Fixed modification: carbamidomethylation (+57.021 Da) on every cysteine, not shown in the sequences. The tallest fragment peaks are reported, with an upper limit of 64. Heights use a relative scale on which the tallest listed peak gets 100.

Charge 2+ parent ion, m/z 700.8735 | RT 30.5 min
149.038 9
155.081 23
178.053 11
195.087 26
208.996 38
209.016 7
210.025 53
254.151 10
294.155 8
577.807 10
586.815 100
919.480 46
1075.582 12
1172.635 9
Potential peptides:
1. IDPGVGTQVASTQK - weak, 60%
Marked peaks:
* 586.815 = y12(2+)
* 919.480 = y9
* 155.081 = internal PG
* 1075.582 = y11
* 254.151 = internal PGV
* 577.807 = y12-H2O(2+)
* 1172.635 = y12

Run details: Sampled organism(s): Amycolatopsis mediterranei S699. Sample conditions: material: cells. The peptides result from digestion with trypsin. The peptides were measured on Q Exactive.